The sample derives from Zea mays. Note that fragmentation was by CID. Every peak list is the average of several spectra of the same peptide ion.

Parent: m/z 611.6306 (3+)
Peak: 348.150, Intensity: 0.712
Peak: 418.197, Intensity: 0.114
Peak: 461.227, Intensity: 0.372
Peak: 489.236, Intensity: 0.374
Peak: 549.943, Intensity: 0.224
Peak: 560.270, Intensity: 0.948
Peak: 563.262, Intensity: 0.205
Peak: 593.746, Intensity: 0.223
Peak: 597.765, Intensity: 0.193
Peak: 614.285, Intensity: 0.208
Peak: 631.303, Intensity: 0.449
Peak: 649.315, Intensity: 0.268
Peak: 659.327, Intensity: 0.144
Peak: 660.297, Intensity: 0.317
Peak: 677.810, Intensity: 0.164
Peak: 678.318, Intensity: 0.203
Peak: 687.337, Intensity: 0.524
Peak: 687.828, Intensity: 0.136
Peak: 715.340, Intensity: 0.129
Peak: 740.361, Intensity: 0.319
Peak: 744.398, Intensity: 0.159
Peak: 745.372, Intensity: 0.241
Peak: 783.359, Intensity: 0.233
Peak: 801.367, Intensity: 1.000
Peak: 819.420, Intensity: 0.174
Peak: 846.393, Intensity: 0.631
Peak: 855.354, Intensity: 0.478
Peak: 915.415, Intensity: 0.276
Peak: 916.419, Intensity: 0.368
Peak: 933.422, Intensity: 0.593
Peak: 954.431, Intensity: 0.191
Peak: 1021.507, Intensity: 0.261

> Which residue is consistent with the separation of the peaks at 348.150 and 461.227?
Delta = 113.077; match: leucine or isoleucine (L/I) (residue mass 113.084).

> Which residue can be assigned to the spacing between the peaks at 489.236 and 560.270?
Peak-to-peak difference 71.034; matches alanine (A), residue mass 71.037.

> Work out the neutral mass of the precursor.
(m/z − 1.00728) × 3 = 1831.870 Da.

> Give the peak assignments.
418.197 y3+ +NER
489.236 y4+ +A
560.270 y5+ +A
631.303 y6+ +A
846.393 y9+ +GGT
933.422 y10+ +S
348.150 b3+ +SPY
461.227 b4+ +L
801.367 b7+ +PEN
614.285 y6-NH3+
915.415 y10-H2O+
677.810 y14-H2O++
783.359 b7-H2O+
678.318 y14-H2O++ isotope

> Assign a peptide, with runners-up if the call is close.
SPYLPENVSGGTAAANER
Estimated probability: 99%
Alternatives: n/a

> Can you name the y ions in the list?
y3, y4, y5, y6, y9 and y10.